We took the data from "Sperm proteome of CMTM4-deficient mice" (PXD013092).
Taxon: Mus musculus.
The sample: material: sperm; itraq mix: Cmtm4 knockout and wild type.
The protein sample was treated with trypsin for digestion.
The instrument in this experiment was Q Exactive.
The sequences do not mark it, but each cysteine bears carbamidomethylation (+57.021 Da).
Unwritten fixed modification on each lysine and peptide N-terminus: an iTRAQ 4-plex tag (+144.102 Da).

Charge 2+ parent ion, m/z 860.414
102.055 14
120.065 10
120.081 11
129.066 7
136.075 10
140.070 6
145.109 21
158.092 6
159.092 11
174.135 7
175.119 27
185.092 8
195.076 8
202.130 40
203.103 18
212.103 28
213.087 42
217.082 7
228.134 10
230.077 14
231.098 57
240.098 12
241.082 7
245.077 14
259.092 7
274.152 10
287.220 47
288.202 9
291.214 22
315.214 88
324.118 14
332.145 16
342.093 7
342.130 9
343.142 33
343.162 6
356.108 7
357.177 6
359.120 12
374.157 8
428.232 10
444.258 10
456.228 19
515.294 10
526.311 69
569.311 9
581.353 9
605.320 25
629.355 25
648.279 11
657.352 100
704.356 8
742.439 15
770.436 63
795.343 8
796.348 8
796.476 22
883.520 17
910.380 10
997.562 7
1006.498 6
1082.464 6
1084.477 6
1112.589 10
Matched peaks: y1 +T 120.07, b1 +G 202.13, b2 +I 315.21, b4 +PN 526.31, b5 +M 657.35, b6 +L 770.44, b7 +L 883.52, b8 +N 997.56, b9 +D 1112.59, y1-H2O 102.06, y2-H2O 231.10, y3-H2O 332.15, a1 174.14, a2 287.22, a5 629.36, a6 742.44, PN internal 212.10, DE-CO internal 217.08, LN internal 228.13, ND internal 230.08, EE-H2O internal 241.08, DE internal 245.08, EE internal 259.09, PNM internal 343.14, LND internal 343.16, NDE internal 359.12, IPNM internal 456.23, PNMLL internal 569.31, whole tag 145.11
First choice: GIPNMLLNDEETET
ID confidence: 0.99
Modified residues: only the fixed ones | Elemental formula: C69[13C]3H118N17[15N]O28S | Theoretical neutral mass: 1718.8155 Da | Intensity explained: 65% | Cleavages seen: 9 of 13 | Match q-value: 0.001 | Species: Mus musculus | Observed mass: 1718.813 Da | Order taken from the database: P3-N4, E10-E13